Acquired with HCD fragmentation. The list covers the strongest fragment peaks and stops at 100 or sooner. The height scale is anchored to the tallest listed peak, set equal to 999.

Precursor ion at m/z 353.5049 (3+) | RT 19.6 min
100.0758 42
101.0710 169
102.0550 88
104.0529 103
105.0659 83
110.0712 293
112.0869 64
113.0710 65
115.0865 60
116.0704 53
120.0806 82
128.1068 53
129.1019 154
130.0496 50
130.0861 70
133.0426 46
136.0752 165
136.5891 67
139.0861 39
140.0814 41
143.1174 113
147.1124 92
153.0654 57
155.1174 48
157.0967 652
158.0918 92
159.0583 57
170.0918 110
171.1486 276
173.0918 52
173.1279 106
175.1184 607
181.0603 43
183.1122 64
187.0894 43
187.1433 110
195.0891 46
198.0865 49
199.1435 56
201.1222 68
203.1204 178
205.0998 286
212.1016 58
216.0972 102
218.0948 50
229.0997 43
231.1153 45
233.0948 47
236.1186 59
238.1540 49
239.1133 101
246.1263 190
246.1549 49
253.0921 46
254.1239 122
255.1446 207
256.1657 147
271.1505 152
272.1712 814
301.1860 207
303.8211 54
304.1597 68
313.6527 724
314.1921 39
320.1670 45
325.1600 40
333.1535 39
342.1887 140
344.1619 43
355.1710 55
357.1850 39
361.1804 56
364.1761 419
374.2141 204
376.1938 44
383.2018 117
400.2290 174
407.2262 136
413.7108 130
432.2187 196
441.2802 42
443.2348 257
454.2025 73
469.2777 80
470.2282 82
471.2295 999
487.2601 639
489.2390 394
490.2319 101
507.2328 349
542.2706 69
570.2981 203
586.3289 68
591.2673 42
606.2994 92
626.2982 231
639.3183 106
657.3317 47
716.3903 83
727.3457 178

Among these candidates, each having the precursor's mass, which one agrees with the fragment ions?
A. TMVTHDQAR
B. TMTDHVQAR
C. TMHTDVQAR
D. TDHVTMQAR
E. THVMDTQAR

Which one? A, TMVTHDQAR. Number of matched b and y ions: 10 for A, 5 for B, 5 for C, 4 for D and 4 for E.

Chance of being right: 99%
Ions assigned:
  101.0710 imm(Q)
  104.0529 imm(M)
  110.0712 imm(H)
  112.0869 imm(R-NH3)
  158.0918 y1-NH3
  175.1184 y1
  205.0998 a2
  233.0948 b2
  236.1186 y4-H2O(2+)
  246.1549 y2
  313.6527 y5(2+)
  355.1710 y6-H2O(2+)
  357.1850 y3-NH3
  364.1761 y6(2+)
  374.2141 y3
  413.7108 y7(2+)
  470.2282 y8-H2O(2+)
  471.2295 y4-H2O
  489.2390 y4
  626.2982 y5
  727.3457 y6